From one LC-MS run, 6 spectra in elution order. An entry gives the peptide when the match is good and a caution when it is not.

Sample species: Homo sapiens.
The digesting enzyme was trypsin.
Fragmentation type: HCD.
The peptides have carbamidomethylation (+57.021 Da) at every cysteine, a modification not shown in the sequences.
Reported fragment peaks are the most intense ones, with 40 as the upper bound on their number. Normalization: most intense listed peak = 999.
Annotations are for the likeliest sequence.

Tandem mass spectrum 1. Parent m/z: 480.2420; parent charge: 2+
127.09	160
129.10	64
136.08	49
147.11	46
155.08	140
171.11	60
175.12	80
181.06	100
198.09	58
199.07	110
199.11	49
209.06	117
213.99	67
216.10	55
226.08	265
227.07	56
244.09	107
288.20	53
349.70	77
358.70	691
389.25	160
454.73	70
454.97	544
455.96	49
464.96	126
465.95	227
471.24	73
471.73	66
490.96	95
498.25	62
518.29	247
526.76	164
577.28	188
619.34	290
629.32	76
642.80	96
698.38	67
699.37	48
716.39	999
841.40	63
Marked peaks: 175.12 -> y1 +R, 288.20 -> y2 +L, 389.25 -> y3 +T, 518.29 -> y4 +E, 619.34 -> y5 +T, 716.39 -> y6 +P, 358.70 -> y6(2+), 244.09 -> b2 +QN[+0.9840], 698.38 -> y6-H2O, 699.37 -> y6-NH3, 349.70 -> y6-H2O(2+), 226.08 -> b2-H2O, 227.07 -> b2-NH3, 216.10 -> a2, 471.24 -> prec-H2O(2+), 471.73 -> prec-NH3(2+), 171.11 -> internal PT-CO, 199.11 -> internal PT
Candidates:
1. QN[+0.9840]PTETLR (confidence 50%)
2. Q[+0.9840]NPTETLR (confidence 45%)

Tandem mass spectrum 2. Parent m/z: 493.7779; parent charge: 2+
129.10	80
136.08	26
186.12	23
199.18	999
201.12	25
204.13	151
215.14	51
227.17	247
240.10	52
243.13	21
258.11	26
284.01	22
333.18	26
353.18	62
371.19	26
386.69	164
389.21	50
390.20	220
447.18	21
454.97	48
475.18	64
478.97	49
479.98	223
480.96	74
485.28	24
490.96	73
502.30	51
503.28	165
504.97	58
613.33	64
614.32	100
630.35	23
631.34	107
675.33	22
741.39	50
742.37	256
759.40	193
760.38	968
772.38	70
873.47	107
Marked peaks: 204.13 -> y2 +GK, 333.18 -> y3 +Q[+0.9840], 390.20 -> y4 +G, 503.28 -> y5 +L, 631.34 -> y6 +Q, 760.38 -> y7 +E, 873.47 -> y8 +I, 227.17 -> b2 +LI, 129.10 -> y1-H2O, 186.12 -> y2-H2O, 614.32 -> y6-NH3, 742.37 -> y7-H2O, 199.18 -> a2, 215.14 -> internal IE-CO, 240.10 -> internal EQ-H2O, 243.13 -> internal IE, 258.11 -> internal EQ, 353.18 -> internal IEQ-H2O, 371.19 -> internal IEQ
Candidates:
1. LIEQLGQ[+0.9840]GK (confidence 99%)
Formula: C43H75N11O15; Mass error: -3.2 ppm

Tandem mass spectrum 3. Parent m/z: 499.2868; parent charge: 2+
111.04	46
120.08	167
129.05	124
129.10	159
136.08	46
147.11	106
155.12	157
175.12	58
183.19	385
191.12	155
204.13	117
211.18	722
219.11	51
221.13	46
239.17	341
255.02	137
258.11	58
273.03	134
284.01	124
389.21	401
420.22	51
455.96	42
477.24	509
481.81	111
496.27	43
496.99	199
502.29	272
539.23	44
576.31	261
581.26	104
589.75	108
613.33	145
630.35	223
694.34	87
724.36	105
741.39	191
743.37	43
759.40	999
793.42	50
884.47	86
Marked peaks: 147.11 -> y1 +K, 129.10 -> y1-H2O
Candidates:
1. THEKLLQ[+0.9840]K (confidence 45%)
2. LPIPFPEGK (confidence 5%)

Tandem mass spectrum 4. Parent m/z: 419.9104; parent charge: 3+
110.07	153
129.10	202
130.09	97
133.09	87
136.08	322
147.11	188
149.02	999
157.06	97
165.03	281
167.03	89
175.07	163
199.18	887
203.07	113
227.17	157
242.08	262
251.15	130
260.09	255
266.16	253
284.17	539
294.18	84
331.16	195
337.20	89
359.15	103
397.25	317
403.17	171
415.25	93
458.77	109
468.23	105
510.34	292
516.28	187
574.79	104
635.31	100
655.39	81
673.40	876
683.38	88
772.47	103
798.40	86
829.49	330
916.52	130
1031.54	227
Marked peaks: 147.11 -> y1 +K, 284.17 -> y2 +H, 397.25 -> y3 +I, 510.34 -> y4 +L, 673.40 -> y5 +Y, 337.20 -> y5(2+), 772.47 -> y6 +V, 829.49 -> y7 +G, 415.25 -> y7(2+), 916.52 -> y8 +S, 458.77 -> y8(2+), 516.28 -> y9(2+) +N[+0.9840], 227.17 -> b2 +LL, 129.10 -> y1-H2O, 130.09 -> y1-NH3, 266.16 -> y2-H2O, 199.18 -> a2, 175.07 -> internal N[+0.9840]S-CO, 203.07 -> internal N[+0.9840]S, 242.08 -> internal N[+0.9840]SG-H2O, 251.15 -> internal IH, 260.09 -> internal N[+0.9840]SG, 359.15 -> internal N[+0.9840]SGV, 110.07 -> immonium H, 136.08 -> immonium Y
Candidates:
1. LLN[+0.9840]SGVYLIHK (confidence 99%)
Formula: C59H96N14O16; Mass error: -2.8 ppm

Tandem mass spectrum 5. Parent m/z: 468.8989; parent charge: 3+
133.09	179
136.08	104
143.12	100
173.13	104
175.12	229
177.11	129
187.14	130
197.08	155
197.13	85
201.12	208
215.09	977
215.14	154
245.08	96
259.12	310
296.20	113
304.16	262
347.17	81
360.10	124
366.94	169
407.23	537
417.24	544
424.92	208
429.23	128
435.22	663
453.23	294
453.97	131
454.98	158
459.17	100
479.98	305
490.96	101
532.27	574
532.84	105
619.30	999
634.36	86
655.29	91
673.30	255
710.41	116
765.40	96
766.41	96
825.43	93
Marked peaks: 175.12 -> y1 +R, 304.16 -> y2 +E, 417.24 -> y3 +I, 532.27 -> y4 +D, 619.30 -> y5 +S, 215.14 -> b2 +LT, 429.23 -> b4 +VD, 673.30 -> b6 +ED, 197.13 -> b2-H2O, 296.20 -> b3-H2O, 655.29 -> b6-H2O, 187.14 -> a2, 360.10 -> internal DED, 459.17 -> internal VDED
Candidates:
1. LTVDEDLSDIER (confidence 99%)
Formula: C58H97N15O25; Mass error: -2.2 ppm

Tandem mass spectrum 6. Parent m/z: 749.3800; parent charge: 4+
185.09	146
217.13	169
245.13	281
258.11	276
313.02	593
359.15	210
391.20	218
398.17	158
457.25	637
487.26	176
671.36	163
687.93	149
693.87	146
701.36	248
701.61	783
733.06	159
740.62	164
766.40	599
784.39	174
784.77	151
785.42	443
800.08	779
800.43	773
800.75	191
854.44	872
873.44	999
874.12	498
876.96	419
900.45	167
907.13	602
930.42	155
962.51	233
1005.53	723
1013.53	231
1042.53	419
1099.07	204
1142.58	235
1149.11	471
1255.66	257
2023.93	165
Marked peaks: 391.20 -> y6(2+), 784.39 -> y14(2+), 876.96 -> y16(2+) +GK, 1005.53 -> y19(2+) +SGL, 1149.11 -> y22(2+) +TSV, 766.40 -> y22(3+), 800.08 -> y23(3+) +T, 854.44 -> y24(3+) +Y, 873.44 -> y25(3+) +G, 907.13 -> b27(3+), 258.11 -> b3-H2O, 359.15 -> b4-H2O
Candidates:
1. SSTTGYTTSVSGLGKTSVLSLADDSFRTR (confidence 90%)
Formula: C126H208N36O48; Mass error: -1.1 ppm